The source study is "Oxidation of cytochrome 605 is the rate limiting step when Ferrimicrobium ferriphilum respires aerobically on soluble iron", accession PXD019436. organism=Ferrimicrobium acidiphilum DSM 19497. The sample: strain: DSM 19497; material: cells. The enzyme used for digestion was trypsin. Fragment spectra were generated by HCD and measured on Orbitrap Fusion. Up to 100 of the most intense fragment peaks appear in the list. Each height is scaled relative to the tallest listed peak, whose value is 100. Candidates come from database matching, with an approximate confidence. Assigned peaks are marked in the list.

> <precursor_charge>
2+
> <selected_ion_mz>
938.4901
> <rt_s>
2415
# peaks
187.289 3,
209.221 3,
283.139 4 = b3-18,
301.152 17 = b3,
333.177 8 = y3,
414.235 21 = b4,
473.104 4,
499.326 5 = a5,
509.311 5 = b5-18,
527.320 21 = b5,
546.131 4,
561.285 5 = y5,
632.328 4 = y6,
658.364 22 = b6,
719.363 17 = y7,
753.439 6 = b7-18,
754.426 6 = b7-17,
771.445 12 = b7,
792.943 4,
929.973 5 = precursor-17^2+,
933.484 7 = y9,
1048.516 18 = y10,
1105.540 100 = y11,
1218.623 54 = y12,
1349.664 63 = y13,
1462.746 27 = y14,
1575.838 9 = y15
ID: ATQLLMLGDTISAEVADK, probability 0.99
Formula: C80H138N20O29S
Precursor mass error: -0.2 ppm
Matched intensity: 96%
Bond coverage: 11 of 17
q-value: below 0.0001
Protein: 1,2-epoxyphenylacetyl-CoA isomerase (paaG2, A0A0D8FQ71)
Position in protein: 173-190
Residues the ladder does not order: A1-Q3, T10-I11, E14-V15, A16-K18